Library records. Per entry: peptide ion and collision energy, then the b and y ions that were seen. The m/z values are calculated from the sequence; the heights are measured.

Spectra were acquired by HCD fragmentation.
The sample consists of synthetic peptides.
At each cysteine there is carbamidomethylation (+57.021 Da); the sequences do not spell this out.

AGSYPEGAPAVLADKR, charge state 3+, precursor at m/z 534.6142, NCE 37
129.066 (1100) (b2+)
152.111 (100) (y2++)
175.119 (1801) (y1+)
216.098 (2600) (b3+)
245.143 (200) (y4++)
301.685 (700) (y5++)
303.214 (9199) (y2+)
351.219 (300) (y6++)
386.737 (100) (y7++)
418.241 (800) (y3+)
435.264 (2700) (y8++)
470.782 (200) (y9++)
489.278 (2200) (y4+)
499.293 (700) (y10++)
563.814 (500) (y11++)
602.362 (3301) (y5+)
612.341 (1899) (y12++)
701.430 (1500) (y6+)
733.315 (100) (b8+)
772.468 (1200) (y7+)
869.520 (10000) (y8+)
940.557 (500) (y9+)
997.579 (3201) (y10+)
1126.621 (1400) (y11+)
1223.674 (100) (y12+)

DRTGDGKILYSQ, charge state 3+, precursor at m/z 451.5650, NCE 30
147.076 (10000) (y1+)
234.108 (4199) (y2+)
272.135 (700) (b2+)
365.678 (800) (b7++)
397.172 (500) (y3+)
422.220 (3000) (b8++)
430.204 (900) (b4+)
478.762 (3601) (b9++)
490.756 (300) (y9++)
545.231 (3899) (b5+)
560.293 (1400) (b10++)
602.253 (1801) (b6+)
603.809 (1000) (b11++)
730.348 (3000) (b7+)
843.432 (1300) (b8+)
956.516 (400) (b9+)

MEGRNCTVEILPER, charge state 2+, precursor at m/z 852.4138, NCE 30
175.119 (3101) (y1+)
261.090 (400) (b2+)
401.214 (2600) (y3+)
474.213 (500) (b4+)
514.298 (1100) (y4+)
539.226 (1100) (b9++)
588.256 (300) (b5+)
627.382 (1801) (y5+)
722.372 (10000) (y12++)
756.425 (800) (y6+)
786.894 (200) (y13++)
855.493 (500) (y7+)
948.403 (300) (b8+)
956.541 (600) (y8+)
1077.445 (1801) (b9+)
1116.572 (500) (y9+)
1190.529 (1000) (b10+)
1230.615 (1100) (y10+)
1303.613 (2400) (b11+)
1529.709 (1700) (b13+)

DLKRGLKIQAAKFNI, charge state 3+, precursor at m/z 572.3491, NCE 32
132.102 (3076) (y1+)
229.118 (3845) (b2+)
246.145 (3845) (y2+)
393.213 (769) (y3+)
396.224 (769) (y7++)
406.261 (8462) (b7++)
452.766 (769) (y8++)
462.803 (10000) (b8++)
513.314 (1538) (b4+)
521.308 (2307) (y4+)
526.832 (4614) (b9++)
562.351 (3845) (b10++)
592.345 (3076) (y5+)
597.870 (7690) (b11++)
661.917 (6152) (b12++)
663.382 (6924) (y6+)
683.420 (2307) (b6+)
735.451 (7690) (b13++)
743.964 (1538) (y13++)
791.441 (3845) (y7+)
792.473 (4614) (b14++)
811.515 (6924) (b7+)
904.525 (769) (y8+)
924.599 (1538) (b8+)

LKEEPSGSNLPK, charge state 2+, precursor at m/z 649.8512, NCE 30
147.113 (2654) (y1+)
242.186 (3062) (b2+)
244.166 (3264) (y2+)
371.229 (2449) (b3+)
400.219 (408) (y8++)
500.271 (1837) (b4+)
528.272 (1224) (b10++)
593.309 (4695) (y11++)
702.378 (204) (y7+)
799.431 (10000) (y8+)
928.473 (2654) (y9+)
942.453 (816) (b9+)
1055.537 (2041) (b10+)
1057.516 (8369) (y10+)

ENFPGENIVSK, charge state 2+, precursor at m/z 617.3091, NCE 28
147.113 (500) (y1+)
234.145 (1000) (y2+)
244.093 (3799) (b2+)
333.213 (400) (y3+)
391.161 (800) (b3+)
422.232 (3999) (y8++)
446.297 (200) (y4+)
495.766 (1500) (y9++)
560.340 (400) (y5+)
689.383 (300) (y6+)
746.404 (2000) (y7+)
843.457 (10000) (y8+)
990.525 (1300) (y9+)
1104.568 (100) (y10+)

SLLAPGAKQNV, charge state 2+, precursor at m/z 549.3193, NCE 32
118.086 (100) (y1+)
201.123 (6602) (b2+)
232.129 (200) (y2+)
314.207 (6001) (b3+)
357.201 (3101) (y7++)
360.188 (200) (y3+)
385.245 (700) (b4+)
392.719 (200) (y8++)
488.283 (700) (y4+)
559.320 (300) (y5+)
616.341 (900) (y6+)
713.394 (10000) (y7+)
784.431 (1801) (y8+)
866.509 (100) (b9+)
897.515 (400) (y9+)

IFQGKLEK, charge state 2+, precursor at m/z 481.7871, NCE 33
147.113 (3501) (y1+)
261.160 (2700) (b2+)
276.155 (600) (y2+)
351.711 (700) (y6++)
389.239 (2600) (y3+)
425.245 (5498) (y7++)
517.334 (1100) (y4+)
574.356 (9702) (y5+)
687.419 (400) (b6+)
702.414 (9102) (y6+)
816.461 (300) (b7+)
849.483 (10000) (y7+)

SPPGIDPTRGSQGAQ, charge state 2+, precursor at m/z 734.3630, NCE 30
147.076 (1000) (y1+)
185.092 (6001) (b2+)
282.145 (800) (b3+)
339.166 (1100) (b4+)
452.250 (1801) (b5+)
567.277 (1300) (b6+)
642.321 (4199) (y13++)
690.847 (8198) (y14++)
901.449 (7500) (y9+)
1016.476 (4099) (y10+)
1129.560 (900) (y11+)
1186.581 (1600) (y12+)
1283.634 (10000) (y13+)

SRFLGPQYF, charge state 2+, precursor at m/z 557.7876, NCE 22
166.086 (3000) (y1+)
244.140 (300) (b2+)
329.150 (5400) (y2+)
329.687 (200) (b6++)
391.209 (300) (b3+)
393.716 (2400) (b7++)
475.248 (6401) (b8++)
504.293 (2600) (b4+)
554.261 (900) (y4+)
561.314 (1600) (b5+)
611.282 (1300) (y5+)
658.367 (200) (b6+)
724.366 (200) (y6+)
786.426 (10000) (b7+)
871.435 (300) (y7+)
949.489 (3701) (b8+)

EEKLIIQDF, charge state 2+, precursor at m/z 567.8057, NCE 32
166.086 (10000) (y1+)
259.092 (400) (b2+)
281.113 (6001) (y2+)
387.187 (900) (b3+)
409.172 (1200) (y3+)
485.266 (200) (b8++)
500.271 (3201) (b4+)
522.256 (300) (y4+)
613.356 (3401) (b5+)
726.440 (1400) (b6+)
854.498 (300) (b7+)
876.519 (500) (y7+)
969.525 (800) (b8+)

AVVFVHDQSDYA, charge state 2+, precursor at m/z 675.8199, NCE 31
171.113 (7300) (b2+)
253.118 (5601) (y2+)
270.181 (3000) (b3+)
417.250 (1100) (b4+)
516.318 (600) (b5+)
549.764 (400) (b10++)
653.377 (700) (b6+)
768.404 (1000) (b7+)
835.322 (1500) (y7+)
896.462 (1400) (b8+)
934.390 (700) (y8+)
983.495 (800) (b9+)
1081.458 (2600) (y9+)
1098.521 (10000) (b10+)
1180.527 (2300) (y10+)
1261.585 (400) (b11+)

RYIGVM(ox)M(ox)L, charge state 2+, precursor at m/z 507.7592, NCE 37
132.102 (500) (y1+)
279.137 (1300) (y2+)
295.176 (400) (b5++)
320.172 (500) (b2+)
368.694 (700) (b6++)
426.173 (500) (y3+)
433.256 (1000) (b3+)
490.277 (3701) (b4+)
589.346 (10000) (b5+)
736.381 (3101) (b6+)
883.416 (300) (b7+)